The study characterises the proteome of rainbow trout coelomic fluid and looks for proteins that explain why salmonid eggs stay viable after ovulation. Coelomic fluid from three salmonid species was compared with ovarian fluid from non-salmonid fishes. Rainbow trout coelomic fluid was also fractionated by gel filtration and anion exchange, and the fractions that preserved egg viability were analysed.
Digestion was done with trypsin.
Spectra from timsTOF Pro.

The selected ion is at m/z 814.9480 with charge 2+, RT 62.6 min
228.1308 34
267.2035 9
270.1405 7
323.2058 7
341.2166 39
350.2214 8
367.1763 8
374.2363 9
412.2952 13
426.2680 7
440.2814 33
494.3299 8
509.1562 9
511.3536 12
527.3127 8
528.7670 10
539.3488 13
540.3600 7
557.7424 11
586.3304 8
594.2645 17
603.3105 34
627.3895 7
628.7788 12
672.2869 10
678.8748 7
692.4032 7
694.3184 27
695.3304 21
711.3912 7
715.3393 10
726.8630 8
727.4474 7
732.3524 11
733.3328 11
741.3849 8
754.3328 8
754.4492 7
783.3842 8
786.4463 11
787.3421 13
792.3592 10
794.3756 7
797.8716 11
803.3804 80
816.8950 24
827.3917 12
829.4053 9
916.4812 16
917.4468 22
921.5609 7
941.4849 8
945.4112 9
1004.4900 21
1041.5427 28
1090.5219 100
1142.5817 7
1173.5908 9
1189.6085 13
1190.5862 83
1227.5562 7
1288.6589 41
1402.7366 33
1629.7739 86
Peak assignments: 1090.5219 -> y10+, 803.3804 -> y7+, 1288.6589 -> y12+, 341.2166 -> b3+, 603.3105 -> y5+, 228.1308 -> b2+, 440.2814 -> b4+, 916.4812 -> y8+, 539.3488 -> b5+, 1189.6085 -> y11+, 511.3536 -> a5+, 732.3524 -> y6+, 374.2363 -> y3+, 323.2058 -> b3-H2O+
Proposed peptide: VQIVVSSIAENDNLK (0.99)
Modified residues: none
Chemical formula: C70H121N19O25
Calculated monoisotopic mass: 1627.8781 Da
Matched intensity: 38%
Bond coverage: 9 of 14
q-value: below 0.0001
Neutral mass: 1627.881 Da